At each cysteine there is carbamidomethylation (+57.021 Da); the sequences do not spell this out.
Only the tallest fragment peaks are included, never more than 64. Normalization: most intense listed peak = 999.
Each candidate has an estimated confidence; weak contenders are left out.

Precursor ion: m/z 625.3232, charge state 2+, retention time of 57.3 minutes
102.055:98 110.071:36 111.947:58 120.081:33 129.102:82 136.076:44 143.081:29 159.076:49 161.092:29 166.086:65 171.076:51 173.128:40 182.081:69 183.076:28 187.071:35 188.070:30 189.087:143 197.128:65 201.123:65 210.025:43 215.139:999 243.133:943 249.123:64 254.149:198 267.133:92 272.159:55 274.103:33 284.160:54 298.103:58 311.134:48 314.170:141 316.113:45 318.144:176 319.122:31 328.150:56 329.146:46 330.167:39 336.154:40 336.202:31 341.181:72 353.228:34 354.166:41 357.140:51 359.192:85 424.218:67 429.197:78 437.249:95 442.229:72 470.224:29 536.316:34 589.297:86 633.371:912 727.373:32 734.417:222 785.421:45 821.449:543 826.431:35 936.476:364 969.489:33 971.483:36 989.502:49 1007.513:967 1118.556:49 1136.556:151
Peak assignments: 102.055 is imm. E, 136.076 is imm. Y, 159.076 is internal-AN[Deamidated]-CO, 161.092 is internal-ST-CO, 171.076 is internal-ST-H2O, 182.081 is y1, 187.071 is internal-AN[Deamidated], 189.087 is internal-ST, 197.128 is internal-PV, 215.139 is a2, 243.133 is b2, 274.103 is internal-AN[Deamidated]S, 298.103 is internal-EAN[Deamidated]-H2O, 314.170 is b3, 316.113 is internal-EAN[Deamidated], 353.228 is internal-PVR, 429.197 is b4, 437.249 is y3, 536.316 is y4, 633.371 is y5, 734.417 is y6, 821.449 is y7, 936.476 is y8, 969.489 is b9, 989.502 is y9-H2O, 1007.513 is y9, 1136.556 is y10
Top hit: LEAN[Deamidated]STPVRVY (0.99)
Modified residues: deamidation on N4
Formula: C55H88N14O19
Share of listed intensity explained: 75%
Bonds covered: 10 of 10
Protein's organism: Homo sapiens
Measured neutral mass: 1248.632 Da

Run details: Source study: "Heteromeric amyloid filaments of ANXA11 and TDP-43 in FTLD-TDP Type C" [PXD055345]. Source species: Homo sapiens. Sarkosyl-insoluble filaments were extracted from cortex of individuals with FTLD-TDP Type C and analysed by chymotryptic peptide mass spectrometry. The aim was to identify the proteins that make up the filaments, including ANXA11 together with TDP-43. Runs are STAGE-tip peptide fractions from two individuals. Recorded for this sample: material: prefrontal cortex, sarkosyl-insoluble filament extract; clinical group: FTLD-TDP type C; extract: sarkosyl-insoluble, chymotrypsin digest; fraction: 1. Proteins were cut into peptides with chymotrypsin. Precursors were fragmented using HCD; instrument: Q Exactive Plus.